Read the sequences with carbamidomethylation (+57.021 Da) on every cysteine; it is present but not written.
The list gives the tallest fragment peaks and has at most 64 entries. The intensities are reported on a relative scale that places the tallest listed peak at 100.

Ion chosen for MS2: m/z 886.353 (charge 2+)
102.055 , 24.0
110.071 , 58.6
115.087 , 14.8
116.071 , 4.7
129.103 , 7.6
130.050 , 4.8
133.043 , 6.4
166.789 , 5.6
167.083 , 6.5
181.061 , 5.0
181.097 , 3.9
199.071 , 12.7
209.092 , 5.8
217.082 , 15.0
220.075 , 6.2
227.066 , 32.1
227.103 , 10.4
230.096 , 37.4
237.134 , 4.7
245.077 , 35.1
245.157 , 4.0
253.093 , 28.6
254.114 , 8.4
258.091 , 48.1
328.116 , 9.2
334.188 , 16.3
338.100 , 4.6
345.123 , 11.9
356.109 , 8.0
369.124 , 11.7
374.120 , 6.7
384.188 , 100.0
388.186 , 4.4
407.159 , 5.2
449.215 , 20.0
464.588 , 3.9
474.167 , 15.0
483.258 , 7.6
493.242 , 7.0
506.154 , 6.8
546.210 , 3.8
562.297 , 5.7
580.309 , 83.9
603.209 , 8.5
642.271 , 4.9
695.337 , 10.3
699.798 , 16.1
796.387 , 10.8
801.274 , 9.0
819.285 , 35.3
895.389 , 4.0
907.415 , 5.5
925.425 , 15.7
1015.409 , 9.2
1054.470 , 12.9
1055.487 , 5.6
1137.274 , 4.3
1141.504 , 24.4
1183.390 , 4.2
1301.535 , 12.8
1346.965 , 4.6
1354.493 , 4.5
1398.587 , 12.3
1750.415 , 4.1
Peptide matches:
* EDEPCSEETDPVHDL | confident, 99%
PTMs: only the fixed ones
Formula: C71H106N18O33S
Calculated mass: 1770.6890 Da
Organism: Homo sapiens
Measured neutral mass: 1770.691 Da
Peaks accounted for:
102.055  a1
110.071  Imm-H
133.043  Imm-C(cam)
209.092  internal-EP-H2O
217.082  a2
227.066  b2-H2O
227.103  internal-EP
230.096  internal-PC-CO
237.134  internal-VH
245.077  b2
253.093  internal-HD
258.091  internal-PC
334.188  internal-PVH
345.123  internal-PCS
356.109  b3-H2O
374.120  b3
384.188  y3
449.215  internal-DPVH
474.167  internal-EPCS
483.258  y4
506.154  internal-CSEE
562.297  y5-H2O
580.309  y5
603.209  internal-PCSEE
642.271  y11-H2O^2
695.337  y6
699.798  y12^2
796.387  y7
907.415  y8-H2O
925.425  y8
1054.470  y9
1141.504  y10
1301.535  y11
1398.587  y12

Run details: Sampled organism(s): Homo sapiens. The sample: clinical group: histologically normal; time: adult; material: adrenal gland; extract: basic reversed-phase peptide fractionation; method: basic reversed-phase fractionation, LTQ Orbitrap Velos; fraction: 18. Ions fragmented via HCD.